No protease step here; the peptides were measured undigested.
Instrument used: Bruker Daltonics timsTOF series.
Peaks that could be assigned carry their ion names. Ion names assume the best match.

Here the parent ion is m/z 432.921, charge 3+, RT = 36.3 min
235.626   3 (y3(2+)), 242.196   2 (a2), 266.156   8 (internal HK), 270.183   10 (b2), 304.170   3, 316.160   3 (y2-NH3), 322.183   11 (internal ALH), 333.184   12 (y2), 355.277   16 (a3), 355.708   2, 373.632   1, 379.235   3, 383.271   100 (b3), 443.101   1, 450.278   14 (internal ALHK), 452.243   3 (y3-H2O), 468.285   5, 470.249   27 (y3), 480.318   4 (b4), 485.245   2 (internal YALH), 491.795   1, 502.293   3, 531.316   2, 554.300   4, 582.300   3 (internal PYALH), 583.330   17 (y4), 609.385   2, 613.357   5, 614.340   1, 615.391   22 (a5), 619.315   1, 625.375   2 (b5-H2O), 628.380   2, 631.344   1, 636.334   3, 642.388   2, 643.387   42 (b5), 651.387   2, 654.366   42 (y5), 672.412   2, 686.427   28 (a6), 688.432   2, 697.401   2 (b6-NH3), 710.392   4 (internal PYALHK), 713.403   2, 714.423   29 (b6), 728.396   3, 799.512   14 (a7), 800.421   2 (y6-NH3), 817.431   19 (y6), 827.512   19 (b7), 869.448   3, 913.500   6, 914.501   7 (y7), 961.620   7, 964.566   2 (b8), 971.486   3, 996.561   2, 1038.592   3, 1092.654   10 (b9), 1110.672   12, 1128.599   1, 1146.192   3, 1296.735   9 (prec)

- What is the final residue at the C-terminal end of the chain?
  Tryptophan, i.e. W.

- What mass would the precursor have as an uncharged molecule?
  Neutral mass = 3 × (m/z − 1.00728) = 1295.741 Da.

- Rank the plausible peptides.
  RLLPYALHKW
Assignment confidence: 0.99
Not ruled out: none in contention

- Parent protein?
  Muskelin (MKLN1, Q9UL63), residues 14 to 23.

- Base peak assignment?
  m/z 383.271 = b3; the first 3 residues (RLL), charge 1+.

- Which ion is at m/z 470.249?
  Ion: y3. m/z: 470.249. Corresponds to the last 3 residues (HKW), charge 1+.

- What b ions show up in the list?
  b2, b3, b4, b5, b6, b7, b8 and b9.